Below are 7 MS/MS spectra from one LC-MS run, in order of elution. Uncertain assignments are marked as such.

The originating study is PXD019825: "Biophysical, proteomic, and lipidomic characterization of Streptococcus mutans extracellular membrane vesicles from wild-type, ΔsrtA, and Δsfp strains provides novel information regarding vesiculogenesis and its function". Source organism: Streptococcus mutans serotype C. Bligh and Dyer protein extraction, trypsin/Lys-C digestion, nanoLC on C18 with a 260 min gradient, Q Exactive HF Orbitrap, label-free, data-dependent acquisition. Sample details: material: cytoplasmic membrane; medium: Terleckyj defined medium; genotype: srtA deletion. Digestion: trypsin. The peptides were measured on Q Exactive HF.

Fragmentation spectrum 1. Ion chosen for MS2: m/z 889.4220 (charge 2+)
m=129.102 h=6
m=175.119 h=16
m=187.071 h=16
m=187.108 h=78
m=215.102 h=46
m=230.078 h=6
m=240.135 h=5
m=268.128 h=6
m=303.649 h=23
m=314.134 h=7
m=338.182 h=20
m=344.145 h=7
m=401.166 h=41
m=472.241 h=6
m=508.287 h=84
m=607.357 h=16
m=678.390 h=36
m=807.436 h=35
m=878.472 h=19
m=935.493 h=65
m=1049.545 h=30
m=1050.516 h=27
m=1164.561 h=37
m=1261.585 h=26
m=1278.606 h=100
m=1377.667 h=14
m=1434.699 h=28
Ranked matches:
1. DVEGVNNN(+0.98)GAEAVGLYR: good
2. DVEGVNN(+0.98)NGAEAVGLYR: speculative
The peaks do not settle the modification site.
Monoisotopic mass: 1776.8279 Da
Intensity explained: 90%
Bonds covered: 14 of 16
Protein match: Phosphoenolpyruvate-protein phosphotransferase (ptsI, P45595)
Neutral mass: 1776.829 Da
Peak assignments for the first candidate:
y12: 1278.61
y4: 508.29
a2: 187.11
y9: 935.49
b2: 215.10
b4: 401.17
y11: 1164.56
y6: 678.39
y7: 807.44
y14: 1434.70
y10: 1050.52
y12-NH3: 1261.59
y2: 338.18
y8: 878.47
y5: 607.36
internal EG: 187.07
y1: 175.12
y13: 1377.67
b3: 344.15
internal NN(+0.98): 230.08

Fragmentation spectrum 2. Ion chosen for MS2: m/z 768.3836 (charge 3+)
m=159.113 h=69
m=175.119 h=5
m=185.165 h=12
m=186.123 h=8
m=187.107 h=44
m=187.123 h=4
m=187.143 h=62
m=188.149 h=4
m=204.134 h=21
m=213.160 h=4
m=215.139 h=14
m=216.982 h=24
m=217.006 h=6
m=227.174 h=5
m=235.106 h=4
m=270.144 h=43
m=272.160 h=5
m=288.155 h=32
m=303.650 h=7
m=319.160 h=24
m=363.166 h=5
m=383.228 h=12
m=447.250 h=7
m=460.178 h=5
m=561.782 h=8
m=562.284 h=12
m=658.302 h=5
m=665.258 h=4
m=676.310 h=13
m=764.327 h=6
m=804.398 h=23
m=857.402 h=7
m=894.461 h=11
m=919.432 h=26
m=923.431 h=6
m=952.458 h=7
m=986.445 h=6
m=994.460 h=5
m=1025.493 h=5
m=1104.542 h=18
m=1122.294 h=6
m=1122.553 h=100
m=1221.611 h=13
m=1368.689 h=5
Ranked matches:
1. SVTIGFDNTFVPMGFKDKN(+0.98)GK: firm
Monoisotopic mass: 2302.1304 Da
Intensity explained: 76%
Bonds covered: 12 of 20
Protein match: Amino acid ABC transporter substrate-binding protein (IGS65_002410, A0AAX1K3R8)
Neutral mass: 2302.129 Da
Peak assignments:
y10: 1122.55
a2: 159.11
internal TI-CO: 187.14
b2: 187.11
b3-H2O: 270.14
b3: 288.16
y3: 319.16
y2: 204.13
y10-H2O: 1104.54
internal TI: 215.14
y11: 1221.61
internal PMGFKD: 676.31
y5: 562.28
b4-H2O: 383.23
y8: 894.46
y2-H2O: 186.12
y10²⁺: 561.78
y4: 447.25
y16²⁺: 923.43
internal NTF: 363.17
y12: 1368.69
y9: 1025.49
internal TIG: 272.16

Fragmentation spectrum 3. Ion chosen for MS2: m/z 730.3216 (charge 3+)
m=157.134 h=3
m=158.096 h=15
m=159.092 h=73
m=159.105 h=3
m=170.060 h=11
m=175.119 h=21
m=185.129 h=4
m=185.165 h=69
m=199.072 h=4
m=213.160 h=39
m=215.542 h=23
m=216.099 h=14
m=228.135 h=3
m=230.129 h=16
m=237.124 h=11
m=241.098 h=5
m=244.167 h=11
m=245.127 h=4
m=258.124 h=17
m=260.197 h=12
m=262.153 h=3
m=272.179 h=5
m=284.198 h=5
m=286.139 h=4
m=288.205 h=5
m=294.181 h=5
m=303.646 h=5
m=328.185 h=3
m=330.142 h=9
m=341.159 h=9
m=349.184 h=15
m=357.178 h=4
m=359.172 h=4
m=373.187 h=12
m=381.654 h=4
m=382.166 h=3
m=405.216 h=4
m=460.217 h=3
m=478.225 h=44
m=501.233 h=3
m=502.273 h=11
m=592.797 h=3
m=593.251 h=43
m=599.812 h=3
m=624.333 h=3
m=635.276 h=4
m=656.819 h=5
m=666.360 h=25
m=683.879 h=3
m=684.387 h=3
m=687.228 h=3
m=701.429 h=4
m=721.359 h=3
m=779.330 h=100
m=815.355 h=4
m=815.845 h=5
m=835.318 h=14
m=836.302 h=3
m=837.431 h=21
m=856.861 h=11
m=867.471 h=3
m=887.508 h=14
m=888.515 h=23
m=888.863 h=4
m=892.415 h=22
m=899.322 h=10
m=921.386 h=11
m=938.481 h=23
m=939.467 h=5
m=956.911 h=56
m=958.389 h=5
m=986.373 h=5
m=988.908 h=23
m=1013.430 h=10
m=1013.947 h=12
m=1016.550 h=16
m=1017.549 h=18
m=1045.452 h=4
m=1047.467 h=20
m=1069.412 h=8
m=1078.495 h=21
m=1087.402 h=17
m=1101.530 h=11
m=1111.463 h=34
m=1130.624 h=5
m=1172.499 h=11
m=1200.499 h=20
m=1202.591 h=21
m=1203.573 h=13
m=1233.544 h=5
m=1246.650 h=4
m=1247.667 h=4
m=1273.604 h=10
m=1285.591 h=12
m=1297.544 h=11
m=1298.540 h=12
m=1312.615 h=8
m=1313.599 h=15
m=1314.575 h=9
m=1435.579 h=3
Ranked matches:
1. VLAEM(+15.99)TQQGDWIWDESSR with a sodium ion in place of a proton (+21.982 Da); the site is not settled: good
Protein match: Levansucrase (ftf, P11701)
Neutral mass: 2187.943 Da
Peak assignments:
y6: 779.33
imm(W): 159.09
a2: 185.17
y16-CH4SO²⁺: 956.91
y4: 478.23
y5: 593.25
b2: 213.16
b10: 1111.46
y16²⁺: 988.91
y7: 892.42
y8: 1078.50
y1: 175.12
b10-CH4SO: 1047.47
y3: 349.18
b11 13C: 1298.54
b11: 1297.54
y14-CH4SO²⁺: 856.86
b3: 284.20
b11-CH4SO: 1233.54
y14²⁺: 888.86
y6-NH3²⁺: 381.65
internal LA: 185.13
y2-NH3: 245.13
y13²⁺: 815.36
y17²⁺: 1045.45
y4-H2O: 460.22
internal LA-CO: 157.13
y2: 262.15

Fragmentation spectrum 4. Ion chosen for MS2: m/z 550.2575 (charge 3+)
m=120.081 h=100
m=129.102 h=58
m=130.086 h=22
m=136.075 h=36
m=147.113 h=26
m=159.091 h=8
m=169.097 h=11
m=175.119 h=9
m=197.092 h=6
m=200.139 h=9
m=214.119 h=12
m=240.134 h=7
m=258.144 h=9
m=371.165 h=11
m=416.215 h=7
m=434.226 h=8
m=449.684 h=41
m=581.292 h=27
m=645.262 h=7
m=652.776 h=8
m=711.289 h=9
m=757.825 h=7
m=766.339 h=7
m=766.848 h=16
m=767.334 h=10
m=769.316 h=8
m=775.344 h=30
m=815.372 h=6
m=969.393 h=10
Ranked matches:
1. VNLQFEEAVFGTEK with a potassium ion in place of a proton (+37.956 Da) (unlocalised): good
Protein match: Chaperone protein DnaJ (dnaJ, Q8DWH2)
Neutral mass: 1647.751 Da
Peak assignments:
imm(F): 120.08
y1-H2O: 129.10
y13²⁺: 775.34
y5: 581.29
y1: 147.11
y1-NH3: 130.09
y13-NH3²⁺: 766.85
b2: 214.12
b8: 969.39
y2-H2O: 258.14
y4: 434.23
b6: 769.32
y11-H2O²⁺: 652.78
y4-H2O: 416.22
y13-H2O²⁺: 766.34
b2-NH3: 197.09

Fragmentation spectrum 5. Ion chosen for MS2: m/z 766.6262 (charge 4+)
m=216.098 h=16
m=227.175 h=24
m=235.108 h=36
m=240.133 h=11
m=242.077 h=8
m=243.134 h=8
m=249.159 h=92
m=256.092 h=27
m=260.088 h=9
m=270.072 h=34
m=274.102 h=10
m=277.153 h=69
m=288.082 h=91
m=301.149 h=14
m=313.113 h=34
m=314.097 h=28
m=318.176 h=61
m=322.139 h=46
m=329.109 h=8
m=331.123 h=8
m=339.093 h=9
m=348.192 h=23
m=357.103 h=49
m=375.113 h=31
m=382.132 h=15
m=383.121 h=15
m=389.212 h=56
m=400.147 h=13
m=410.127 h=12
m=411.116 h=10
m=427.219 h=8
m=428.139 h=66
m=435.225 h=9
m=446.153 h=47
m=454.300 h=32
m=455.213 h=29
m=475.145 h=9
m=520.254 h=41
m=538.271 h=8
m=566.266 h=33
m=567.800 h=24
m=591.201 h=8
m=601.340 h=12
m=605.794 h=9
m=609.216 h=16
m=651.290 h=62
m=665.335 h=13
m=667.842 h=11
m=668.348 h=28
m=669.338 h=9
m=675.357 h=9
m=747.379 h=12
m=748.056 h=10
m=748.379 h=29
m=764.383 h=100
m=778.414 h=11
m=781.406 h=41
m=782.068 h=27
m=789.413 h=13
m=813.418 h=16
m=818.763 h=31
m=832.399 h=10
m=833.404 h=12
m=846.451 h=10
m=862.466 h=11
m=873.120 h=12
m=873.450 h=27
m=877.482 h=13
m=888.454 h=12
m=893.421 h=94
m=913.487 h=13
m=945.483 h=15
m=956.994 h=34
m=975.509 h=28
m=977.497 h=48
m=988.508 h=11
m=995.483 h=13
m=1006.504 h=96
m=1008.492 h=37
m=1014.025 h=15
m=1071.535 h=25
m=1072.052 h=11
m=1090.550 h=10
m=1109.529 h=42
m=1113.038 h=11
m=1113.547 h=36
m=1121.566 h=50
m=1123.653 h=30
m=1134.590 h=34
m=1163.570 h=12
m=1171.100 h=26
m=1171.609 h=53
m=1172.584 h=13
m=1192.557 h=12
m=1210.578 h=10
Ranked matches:
1. DGDSAYLVTNNHVVKDAEKLEIMMANGK via the M+1 peak: fair
2. DGDSAYLVTN(+0.98)NHVVKDAEKLEIMMANGK: speculative
The 1 Da shift has two readings: isotope or deamidation.
Protein match: Trypsin-like peptidase domain-containing protein (IGS65_007600, A0AAX1K1I7)
Neutral mass: 3062.476 Da (M+1 peak)
Peak assignments for the first candidate:
y7: 764.38
y9: 1006.50
y8: 893.42
internal YL-CO: 249.16
b3: 288.08
internal YL: 277.15
b5-H2O: 428.14
y6: 651.29
y3: 318.18
y4: 389.21
y21²⁺ 13C: 1171.61
y20²⁺: 1121.57
b4-H2O: 357.10
b5: 446.15
internal SAY: 322.14
y5: 520.25
internal AY: 235.11
y20-NH3²⁺ 13C: 1113.55
y10: 1134.59
y17²⁺: 956.99
b3-H2O: 270.07
b4: 375.11
y22³⁺: 818.76
y12²⁺ 13C: 668.35
y23³⁺ 13C: 873.45
internal DSA-H2O: 256.09
y21²⁺: 1171.10
y10²⁺: 567.80
internal AYL: 348.19
internal TN: 216.10
b6: 609.22
y18²⁺: 1014.03
y3-NH3: 301.15
y14²⁺: 789.41
y23³⁺: 873.12
y9-H2O: 988.51
y20-NH3²⁺: 1113.04
y12²⁺: 667.84
y20³⁺: 748.06
internal DSA: 274.10
internal SAYL: 435.23
a3: 260.09
internal LE: 243.13
b6-H2O: 591.20
internal GDSA: 331.12

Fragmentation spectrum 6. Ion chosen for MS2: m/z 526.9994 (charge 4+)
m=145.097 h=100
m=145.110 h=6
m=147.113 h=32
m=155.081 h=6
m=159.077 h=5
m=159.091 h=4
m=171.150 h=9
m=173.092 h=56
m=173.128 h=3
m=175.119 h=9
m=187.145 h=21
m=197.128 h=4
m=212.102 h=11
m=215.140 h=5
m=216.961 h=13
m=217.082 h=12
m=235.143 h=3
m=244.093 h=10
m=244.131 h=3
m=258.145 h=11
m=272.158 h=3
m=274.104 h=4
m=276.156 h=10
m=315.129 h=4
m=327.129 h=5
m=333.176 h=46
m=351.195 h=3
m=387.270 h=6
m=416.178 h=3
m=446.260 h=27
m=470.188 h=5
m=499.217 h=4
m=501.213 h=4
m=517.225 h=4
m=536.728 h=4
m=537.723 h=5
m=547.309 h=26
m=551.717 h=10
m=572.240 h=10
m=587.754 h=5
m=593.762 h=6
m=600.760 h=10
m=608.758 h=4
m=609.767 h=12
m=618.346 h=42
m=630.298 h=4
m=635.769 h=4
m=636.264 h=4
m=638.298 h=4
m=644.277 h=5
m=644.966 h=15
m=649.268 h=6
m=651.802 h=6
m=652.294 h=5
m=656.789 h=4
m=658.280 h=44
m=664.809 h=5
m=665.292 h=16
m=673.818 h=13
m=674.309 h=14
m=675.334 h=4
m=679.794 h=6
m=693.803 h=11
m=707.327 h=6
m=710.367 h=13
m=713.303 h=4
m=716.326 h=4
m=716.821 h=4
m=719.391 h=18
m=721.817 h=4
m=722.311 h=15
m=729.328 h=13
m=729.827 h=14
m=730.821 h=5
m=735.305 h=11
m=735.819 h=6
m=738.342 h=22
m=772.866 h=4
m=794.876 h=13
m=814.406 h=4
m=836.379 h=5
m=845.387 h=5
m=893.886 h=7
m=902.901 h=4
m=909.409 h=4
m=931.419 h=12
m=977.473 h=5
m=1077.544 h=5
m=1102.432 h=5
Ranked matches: no reliable match
Neutral mass: 2103.968 Da

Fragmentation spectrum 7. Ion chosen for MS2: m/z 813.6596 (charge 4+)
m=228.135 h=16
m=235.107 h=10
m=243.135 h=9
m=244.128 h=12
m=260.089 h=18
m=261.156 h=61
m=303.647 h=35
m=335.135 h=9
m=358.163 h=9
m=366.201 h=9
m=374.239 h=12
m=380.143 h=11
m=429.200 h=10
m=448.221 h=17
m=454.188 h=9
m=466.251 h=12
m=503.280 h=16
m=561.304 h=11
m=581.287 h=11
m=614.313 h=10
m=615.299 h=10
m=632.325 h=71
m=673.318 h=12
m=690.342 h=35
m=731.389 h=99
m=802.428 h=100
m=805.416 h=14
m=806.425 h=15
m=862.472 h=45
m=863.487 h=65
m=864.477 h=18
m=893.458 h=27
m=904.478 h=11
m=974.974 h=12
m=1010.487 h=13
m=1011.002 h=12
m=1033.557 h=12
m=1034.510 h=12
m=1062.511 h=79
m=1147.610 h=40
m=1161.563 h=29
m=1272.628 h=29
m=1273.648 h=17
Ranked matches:
1. IGYNLELSGDVAAYGQAEKN(+0.98)GANLAVEEINK: fair
2. IGYNLELSGDVAAYGQAEKNGAN(+0.98)LAVEEINK: speculative
The peaks do not settle the modification site.
Protein match: ABC transporter substrate-binding protein (IGS65_000420, A0AAX1K2I9)
Neutral mass: 3250.609 Da
Peak assignments for the first candidate:
y7: 802.43
y6: 731.39
b10: 1062.51
y5: 632.33
y2: 261.16
b6: 690.34
b11: 1161.56
y12: 1272.63
y17²⁺: 893.46
internal SGD: 260.09
b4: 448.22
y4: 503.28
internal NL: 228.14
y19²⁺: 1010.49
y18²⁺: 974.97
b6-NH3: 673.32
a10: 1034.51
y3: 374.24
y2-NH3: 244.13
b5: 561.30
y5-H2O: 614.31
internal AY: 235.11
internal AVEE: 429.20
y5-NH3: 615.30
y6²⁺: 366.20
internal GYN: 335.14
y4-H2O²⁺: 243.14
internal VEE: 358.16